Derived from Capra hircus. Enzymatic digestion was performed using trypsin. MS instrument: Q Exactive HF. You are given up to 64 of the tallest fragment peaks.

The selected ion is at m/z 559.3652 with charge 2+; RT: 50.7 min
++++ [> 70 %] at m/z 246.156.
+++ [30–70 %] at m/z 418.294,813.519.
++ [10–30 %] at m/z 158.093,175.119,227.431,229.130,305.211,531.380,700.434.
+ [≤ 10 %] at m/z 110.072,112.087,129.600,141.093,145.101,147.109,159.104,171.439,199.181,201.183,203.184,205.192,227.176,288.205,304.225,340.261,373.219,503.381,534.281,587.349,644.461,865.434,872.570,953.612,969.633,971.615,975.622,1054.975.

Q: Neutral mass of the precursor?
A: 1116.716 Da, where the mass equals 2 times (m/z − 1.00728).

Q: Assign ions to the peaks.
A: [(175.119, "y1"), (246.156, "y2"), (587.349, "y5"), (700.434, "y6"), (418.294, "b1"), (531.380, "b2"), (644.461, "b3"), (872.570, "b5"), (158.093, "y1-NH3"), (229.130, "y2-NH3"), (503.381, "a2"), (199.181, "internal LI-CO"), (227.176, "internal LI"), (340.261, "internal LIL"), (112.087, "immonium R-NH3"), (305.211, "tag ion")]

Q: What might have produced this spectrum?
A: (itraq8)-LLILDAR - 95%

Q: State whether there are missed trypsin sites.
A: None.

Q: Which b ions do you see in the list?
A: b1, b2, b3 and b5.

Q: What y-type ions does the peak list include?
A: y1, y2, y5 and y6.

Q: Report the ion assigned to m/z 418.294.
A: m/z 418.294: b1, the first residue (L), charge 1+.